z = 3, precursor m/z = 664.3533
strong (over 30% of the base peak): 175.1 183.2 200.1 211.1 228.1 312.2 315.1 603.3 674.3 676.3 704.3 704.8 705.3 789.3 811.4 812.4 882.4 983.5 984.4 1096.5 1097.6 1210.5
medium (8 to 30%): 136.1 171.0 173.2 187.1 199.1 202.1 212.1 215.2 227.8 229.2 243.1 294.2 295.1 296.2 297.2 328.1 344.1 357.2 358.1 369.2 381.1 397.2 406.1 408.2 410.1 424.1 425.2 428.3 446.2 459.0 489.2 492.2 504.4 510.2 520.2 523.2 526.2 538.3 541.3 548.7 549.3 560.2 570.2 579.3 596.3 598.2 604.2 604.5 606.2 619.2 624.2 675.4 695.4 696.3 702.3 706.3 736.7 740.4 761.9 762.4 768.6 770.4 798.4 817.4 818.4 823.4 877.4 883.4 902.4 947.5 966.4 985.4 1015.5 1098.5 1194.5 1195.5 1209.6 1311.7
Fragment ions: y1 +R at 175.1; y3 +HG at 369.2; y5 +SF at 603.3; y6 +A at 674.3; y7 +H at 811.4; y8 +A at 882.4; y9 +T at 983.5; y9++ at 492.2; y10 +L at 1096.5; y10++ at 548.7; y11 +I at 1209.6; y13++ +PT at 704.8; b2 +LN at 228.1; b2-NH3 at 211.1; b8-H2O at 877.4; a2 at 200.1; y6 isotope at 675.4; y7 isotope at 812.4; y8 isotope at 883.4
Plausible peptides:
  LNIENPTILTAHASFHGR | 0.98
Mods: none; Molecular formula: C88H139N27O26; Explained intensity: 32%; Cleavages seen: 11 of 17; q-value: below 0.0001; Protein: Acetylornithine aminotransferase (argD, Q111I1); Protein positions: 139-156; Species: Trichodesmium erythraeum; Precursor neutral mass: 1990.038 Da; Order not fixed by the main ion series: L1-N2, I3-N5, P6-T7, S14-F15, H16-G17

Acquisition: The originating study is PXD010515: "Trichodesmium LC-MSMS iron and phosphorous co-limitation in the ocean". The analysed material came from Trichodesmium erythraeum IMS101. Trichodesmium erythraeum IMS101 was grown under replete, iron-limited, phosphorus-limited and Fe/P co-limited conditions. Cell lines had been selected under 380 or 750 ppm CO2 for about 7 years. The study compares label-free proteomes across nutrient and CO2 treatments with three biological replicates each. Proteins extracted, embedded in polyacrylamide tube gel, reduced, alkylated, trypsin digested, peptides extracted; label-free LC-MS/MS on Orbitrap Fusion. Sample conditions: strain: IMS101. Digest: trypsin. Tandem mass spectra were obtained on Orbitrap Fusion. Fragment m/z values are accurate only to about 0.5.